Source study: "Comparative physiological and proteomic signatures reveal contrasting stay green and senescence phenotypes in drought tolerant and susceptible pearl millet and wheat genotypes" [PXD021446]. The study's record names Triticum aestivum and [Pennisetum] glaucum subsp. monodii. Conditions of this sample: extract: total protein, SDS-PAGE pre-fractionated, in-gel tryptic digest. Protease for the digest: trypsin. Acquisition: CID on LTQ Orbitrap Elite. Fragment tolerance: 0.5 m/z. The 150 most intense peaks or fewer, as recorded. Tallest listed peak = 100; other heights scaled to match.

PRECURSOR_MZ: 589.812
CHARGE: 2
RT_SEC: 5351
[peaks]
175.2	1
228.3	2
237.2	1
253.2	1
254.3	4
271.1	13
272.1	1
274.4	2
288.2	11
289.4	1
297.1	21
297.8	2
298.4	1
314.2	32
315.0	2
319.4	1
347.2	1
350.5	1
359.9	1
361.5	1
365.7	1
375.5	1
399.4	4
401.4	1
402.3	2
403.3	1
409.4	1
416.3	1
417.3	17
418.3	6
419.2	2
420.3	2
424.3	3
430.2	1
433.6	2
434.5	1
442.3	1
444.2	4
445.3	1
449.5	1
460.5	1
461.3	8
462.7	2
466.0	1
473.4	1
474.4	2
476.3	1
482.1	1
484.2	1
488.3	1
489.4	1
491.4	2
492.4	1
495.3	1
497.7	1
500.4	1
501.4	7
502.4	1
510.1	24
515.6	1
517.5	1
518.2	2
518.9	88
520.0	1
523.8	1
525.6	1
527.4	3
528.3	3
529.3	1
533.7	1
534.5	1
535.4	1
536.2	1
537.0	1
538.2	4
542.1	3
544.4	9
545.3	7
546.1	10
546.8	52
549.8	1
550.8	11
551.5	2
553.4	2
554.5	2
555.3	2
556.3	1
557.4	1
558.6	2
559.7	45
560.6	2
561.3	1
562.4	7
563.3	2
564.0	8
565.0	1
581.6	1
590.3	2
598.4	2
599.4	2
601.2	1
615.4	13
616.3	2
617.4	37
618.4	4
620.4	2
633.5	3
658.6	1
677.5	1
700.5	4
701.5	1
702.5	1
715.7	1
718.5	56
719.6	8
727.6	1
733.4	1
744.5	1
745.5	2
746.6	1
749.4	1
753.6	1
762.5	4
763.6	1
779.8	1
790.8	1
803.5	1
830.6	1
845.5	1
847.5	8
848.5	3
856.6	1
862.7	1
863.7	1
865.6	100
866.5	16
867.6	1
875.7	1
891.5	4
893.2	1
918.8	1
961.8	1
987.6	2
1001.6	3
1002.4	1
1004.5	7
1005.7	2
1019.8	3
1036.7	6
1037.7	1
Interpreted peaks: {"417.3": "y3 +LER", "420.3": "b3 +FK[Carbamyl]T", "762.5": "b6 +VDQ", "1004.5": "b8 +LE", "399.4": "y3-H2O", "527.4": "y4-H2O", "402.3": "b3-H2O", "501.4": "b4-H2O", "745.5": "b6-NH3", "987.6": "b8-NH3", "847.5": "a7", "403.3": "b3-H2O+i", "418.3": "y3+i", "502.4": "b4-H2O+i", "746.6": "b6-NH3+i", "763.6": "b6+i", "1005.7": "b8+i"}
Peptide call: FK[Carbamyl]TVDQLER (long shot, 30%); or [Carbamyl]-FKTVDQLER (long shot, 25%); or DTFPTVTNRK (long shot, 5%)